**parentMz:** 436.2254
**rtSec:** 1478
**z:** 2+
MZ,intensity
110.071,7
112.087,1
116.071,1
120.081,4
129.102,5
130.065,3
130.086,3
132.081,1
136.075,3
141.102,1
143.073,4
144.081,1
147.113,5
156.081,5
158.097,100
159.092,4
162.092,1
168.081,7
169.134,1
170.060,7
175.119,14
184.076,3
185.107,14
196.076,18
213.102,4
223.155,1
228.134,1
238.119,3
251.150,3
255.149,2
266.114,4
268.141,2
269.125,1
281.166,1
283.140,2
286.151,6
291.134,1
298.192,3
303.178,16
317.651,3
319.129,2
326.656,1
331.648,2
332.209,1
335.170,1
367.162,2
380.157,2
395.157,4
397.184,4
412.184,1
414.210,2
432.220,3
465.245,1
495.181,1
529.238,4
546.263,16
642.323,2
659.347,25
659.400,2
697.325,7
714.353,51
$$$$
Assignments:
  175.119 y1 +R
  303.178 y2 +Q
  238.119 y4 2+ +DG
  546.263 y5 +A
  659.347 y6 +I
  213.102 b1 +[Delta:H(2)C(2)]-W
  697.325 b6
  286.151 y2-NH3
  529.238 y5-NH3
  642.323 y6-NH3
  185.107 a1
  298.192 a2
  112.087 immonium R-NH3
  159.092 immonium W
Candidate: [Delta:H(2)C(2)]-WIADGQR
Confidence: high, 85%
Explained intensity: 30% | Backbone bonds with an ion: 5 of 6 | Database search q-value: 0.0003 | Source protein: tRNA (guanine(10)-N(2))-methyltransferase TRMT11 (TRMT11, Q7Z4G4) | Position in protein: 174-180 | Protein's organism: Homo sapiens | Residues whose order the peaks leave open: D4-G5

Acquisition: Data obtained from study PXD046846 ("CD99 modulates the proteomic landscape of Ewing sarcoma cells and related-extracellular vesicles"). Sample species: Homo sapiens. Experimental condition: strain: TC-71; material: extracellular vesicles from cell culture medium; health: Ewing sarcoma; medium: IMDM with 10% vesicle-depleted fetal bovine serum; time: 24 h conditioning; extract: RIPA lysate, tryptic digest. Cleaved with trypsin. The data come from Q Exactive.